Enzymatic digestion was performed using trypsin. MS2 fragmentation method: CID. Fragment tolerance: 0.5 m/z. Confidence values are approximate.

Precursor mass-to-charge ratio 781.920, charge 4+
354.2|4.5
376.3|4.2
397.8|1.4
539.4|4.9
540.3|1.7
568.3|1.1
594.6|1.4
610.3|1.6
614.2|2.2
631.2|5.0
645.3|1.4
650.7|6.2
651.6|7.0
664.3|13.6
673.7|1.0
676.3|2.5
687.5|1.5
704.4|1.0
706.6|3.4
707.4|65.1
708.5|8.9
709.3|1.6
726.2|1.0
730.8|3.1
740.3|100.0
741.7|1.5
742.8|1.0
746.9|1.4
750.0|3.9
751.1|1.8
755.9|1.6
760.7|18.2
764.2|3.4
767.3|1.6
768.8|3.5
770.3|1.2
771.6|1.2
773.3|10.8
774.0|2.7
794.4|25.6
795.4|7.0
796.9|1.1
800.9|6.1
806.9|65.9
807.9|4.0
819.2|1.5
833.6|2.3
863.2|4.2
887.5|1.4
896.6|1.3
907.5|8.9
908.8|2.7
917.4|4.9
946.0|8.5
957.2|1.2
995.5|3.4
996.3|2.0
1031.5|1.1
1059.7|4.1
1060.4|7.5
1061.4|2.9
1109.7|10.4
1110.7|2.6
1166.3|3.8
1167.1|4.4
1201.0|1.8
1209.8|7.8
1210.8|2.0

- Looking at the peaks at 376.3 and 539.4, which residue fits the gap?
  The match is tyrosine (Y): gap 163.1, residue mass 163.1.

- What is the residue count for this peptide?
  25 amino acid residues.

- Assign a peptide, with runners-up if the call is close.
  (tmt)-TDGSFVVHDIPSGSYVVEVISPAYK(tmt)
Confidence: 99%
Competing matches: none found

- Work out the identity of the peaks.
  y4++	354.2
y1	376.3
y2	539.4
y2 isotope	540.3
y4	707.4
y4 isotope	708.5
y5	794.4
y5 isotope	795.4
y6	907.5
b16++	946.0
b17++	995.5
b19++	1109.7
b20++	1166.3
b21++	1209.8

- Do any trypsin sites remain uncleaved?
  No missed cleavages.

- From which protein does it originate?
  Endoplasmic reticulum membrane protein complex subunit 7 (Emc7, Q9EP72), residues 79 to 103.